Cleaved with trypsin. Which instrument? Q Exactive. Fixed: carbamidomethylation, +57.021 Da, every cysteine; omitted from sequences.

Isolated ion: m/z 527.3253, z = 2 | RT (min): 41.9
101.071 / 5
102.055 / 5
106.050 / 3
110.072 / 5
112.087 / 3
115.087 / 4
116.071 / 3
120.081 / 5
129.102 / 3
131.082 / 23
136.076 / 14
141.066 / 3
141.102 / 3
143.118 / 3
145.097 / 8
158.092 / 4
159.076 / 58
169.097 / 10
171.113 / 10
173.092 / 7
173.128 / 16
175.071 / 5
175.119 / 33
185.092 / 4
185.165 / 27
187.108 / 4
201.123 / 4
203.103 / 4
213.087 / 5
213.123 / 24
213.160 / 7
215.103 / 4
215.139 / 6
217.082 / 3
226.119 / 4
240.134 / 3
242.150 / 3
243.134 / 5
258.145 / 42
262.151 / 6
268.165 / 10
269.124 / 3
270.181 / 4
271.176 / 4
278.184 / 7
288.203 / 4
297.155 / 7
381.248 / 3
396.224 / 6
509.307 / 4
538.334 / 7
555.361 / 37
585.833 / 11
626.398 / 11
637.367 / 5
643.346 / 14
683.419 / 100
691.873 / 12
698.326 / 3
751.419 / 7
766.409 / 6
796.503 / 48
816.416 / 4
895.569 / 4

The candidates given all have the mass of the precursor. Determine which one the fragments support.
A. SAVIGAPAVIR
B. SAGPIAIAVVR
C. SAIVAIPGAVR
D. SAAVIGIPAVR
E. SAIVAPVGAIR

SAVIGAPAVIR, candidate A. b and y ions that find a matching peak: 10 for A, 3 for B, 5 for C, 5 for D and 5 for E.

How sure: confident, 99%
Fragment ions: 175.12 (y1), 288.20 (y2), 555.36 (y5), 278.18 (y5++), 626.40 (y6), 683.42 (y7), 796.50 (y8), 895.57 (y9), 159.08 (b2), 258.15 (b3), 158.09 (y1-NH3), 271.18 (y2-NH3), 538.33 (y5-NH3), 141.07 (b2-H2O), 240.13 (b3-H2O), 131.08 (a2), 141.10 (AP-CO internal), 143.12 (AV-CO internal), 169.10 (AP internal), 171.11 (AV internal), 185.17 (VI-CO internal), 213.16 (VI internal), 226.12 (GAP internal), 242.15 (IGA internal), 268.17 (PAV internal), 270.18 (VIG internal), 297.16 (GAPA internal), 381.25 (PAVI internal), 112.09 (imm. R-NH3)